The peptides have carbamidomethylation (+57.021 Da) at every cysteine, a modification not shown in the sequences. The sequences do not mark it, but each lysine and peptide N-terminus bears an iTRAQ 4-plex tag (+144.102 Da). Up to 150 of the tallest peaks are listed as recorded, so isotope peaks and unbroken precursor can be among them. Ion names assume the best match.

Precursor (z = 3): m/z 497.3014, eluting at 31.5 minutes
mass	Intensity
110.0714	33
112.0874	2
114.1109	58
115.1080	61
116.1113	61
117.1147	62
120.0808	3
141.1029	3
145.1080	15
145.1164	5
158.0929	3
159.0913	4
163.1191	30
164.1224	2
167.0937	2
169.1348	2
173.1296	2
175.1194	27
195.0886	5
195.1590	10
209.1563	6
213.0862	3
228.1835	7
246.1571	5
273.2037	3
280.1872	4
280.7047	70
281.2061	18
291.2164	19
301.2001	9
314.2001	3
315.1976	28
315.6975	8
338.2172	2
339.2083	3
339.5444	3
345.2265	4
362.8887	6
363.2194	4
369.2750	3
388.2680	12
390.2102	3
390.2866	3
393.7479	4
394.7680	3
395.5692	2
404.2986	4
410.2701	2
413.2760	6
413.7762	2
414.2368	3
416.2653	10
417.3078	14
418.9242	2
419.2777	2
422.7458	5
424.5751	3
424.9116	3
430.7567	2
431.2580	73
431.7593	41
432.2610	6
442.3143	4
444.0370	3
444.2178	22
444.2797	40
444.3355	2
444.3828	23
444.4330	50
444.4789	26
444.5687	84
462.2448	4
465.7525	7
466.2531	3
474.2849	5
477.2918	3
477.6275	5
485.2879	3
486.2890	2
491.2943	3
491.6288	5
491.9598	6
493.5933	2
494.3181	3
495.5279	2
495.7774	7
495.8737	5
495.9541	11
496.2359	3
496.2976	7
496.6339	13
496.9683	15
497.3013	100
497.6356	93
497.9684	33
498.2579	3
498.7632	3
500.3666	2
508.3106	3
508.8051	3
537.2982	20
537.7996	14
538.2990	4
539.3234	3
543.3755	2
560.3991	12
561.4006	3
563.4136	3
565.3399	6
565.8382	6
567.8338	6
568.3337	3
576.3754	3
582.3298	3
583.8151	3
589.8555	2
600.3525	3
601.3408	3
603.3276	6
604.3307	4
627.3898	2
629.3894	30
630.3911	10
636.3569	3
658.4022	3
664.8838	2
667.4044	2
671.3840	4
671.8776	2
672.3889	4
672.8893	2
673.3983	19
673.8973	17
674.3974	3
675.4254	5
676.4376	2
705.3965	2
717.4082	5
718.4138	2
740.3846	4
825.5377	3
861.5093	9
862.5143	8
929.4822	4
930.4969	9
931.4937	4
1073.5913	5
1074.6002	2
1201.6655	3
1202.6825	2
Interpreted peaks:
112.0874  imm. R-NH3
114.1109  tag reporter
115.1080  tag reporter
116.1113  tag reporter
117.1147  tag reporter
145.1080  intact tag
158.0929  y1-NH3+
159.0913  imm. W
175.1194  y1+
209.1563  b1++
280.7047  y3++
281.2061  y3++ M+1
315.1976  b3++
315.6975  b3++ M+1
338.2172  y4++
417.3078  b1+
422.7458  y5-NH3++
431.2580  y5++
431.7593  y5++ M+1
432.2610  y5++ M+2
465.7525  b5++
466.2531  b5++ M+1
491.2943  p-H2O+++
491.6288  p-NH3+++
491.9598  p-NH3+++ M+1
497.3013  p+++
497.6356  p+++ M+1
497.9684  p+++ M+2
537.2982  y7++
537.7996  y7++ M+1
538.2990  y7++ M+2
543.3755  y3-NH3+
560.3991  y3+
561.4006  y3+ M+1
629.3894  b3+
630.3911  b3+ M+1
675.4254  y4+
861.5093  y5+
862.5143  y5+ M+1
930.4969  b5+
931.4937  b5+ M+1
1073.5913  y7+
1074.6002  y7+ M+1
Hits:
#1 KPDWDLKR: 95%
Bonds covered: 5 of 7; Protein: Coiled-coil domain-containing protein 12 (CCDC12, Q8WUD4); Residues: 111-118; Protein's organism: Homo sapiens; Precursor neutral mass: 1488.882 Da

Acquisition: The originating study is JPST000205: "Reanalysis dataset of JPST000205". Origin (species): Homo sapiens. Experimental condition: strain: HCT116; material: cells; health: colorectal cancer; itraq mix: metastatic clone (116, 117) vs non-metastatic parent clone (114, 115). Protease for the digest: trypsin. Recorded on LTQ Orbitrap Velos.